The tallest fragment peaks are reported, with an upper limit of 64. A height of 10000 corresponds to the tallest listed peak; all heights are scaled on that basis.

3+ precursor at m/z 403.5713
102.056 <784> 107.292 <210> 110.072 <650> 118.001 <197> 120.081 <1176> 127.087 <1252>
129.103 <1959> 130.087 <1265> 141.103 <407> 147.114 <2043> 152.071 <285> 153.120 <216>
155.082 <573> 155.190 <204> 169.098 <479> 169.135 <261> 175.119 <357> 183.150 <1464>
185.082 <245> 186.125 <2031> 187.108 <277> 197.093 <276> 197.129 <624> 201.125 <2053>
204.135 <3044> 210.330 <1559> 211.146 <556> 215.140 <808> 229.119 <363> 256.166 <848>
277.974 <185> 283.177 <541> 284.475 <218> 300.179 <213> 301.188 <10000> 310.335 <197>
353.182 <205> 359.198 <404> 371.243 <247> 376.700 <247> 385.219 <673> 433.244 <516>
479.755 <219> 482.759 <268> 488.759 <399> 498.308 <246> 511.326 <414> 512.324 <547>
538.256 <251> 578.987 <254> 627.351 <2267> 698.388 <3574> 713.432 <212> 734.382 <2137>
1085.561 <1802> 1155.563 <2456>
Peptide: DIRIEAPIPGK - secure, 99%
Modified residues: none | Formula: C54H93N15O16 | Precursor mass error: -0.3 ppm | Explained intensity: 68% | Bonds covered: 8 of 10 | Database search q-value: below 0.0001 | Neutral mass: 1207.692 Da
Peak labels:
* 102.06 = imm(E)
* 127.09 = int. PG-CO
* 129.10 = y1-H2O
* 130.09 = y1-NH3
* 141.10 = int. AP-CO
* 147.11 = y1
* 155.08 = int. PG
* 169.10 = int. AP
* 183.15 = int. PI-CO
* 186.13 = y2-H2O
* 187.11 = y2-NH3
* 201.13 = a2
* 204.14 = y2
* 211.15 = int. PI
* 229.12 = b2
* 256.17 = y5++
* 283.18 = y3-H2O
* 301.19 = y3
* 385.22 = b3
* 498.31 = b4
* 511.33 = y5
* 512.32 = int. IRIE
* 627.35 = b5
* 698.39 = b6

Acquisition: Organism(s): Bacillus subtilis subsp. subtilis str. 168. Experimental condition: strain: 168. Peptides were produced with trypsin as the protease. The peptides were measured on Q Exactive.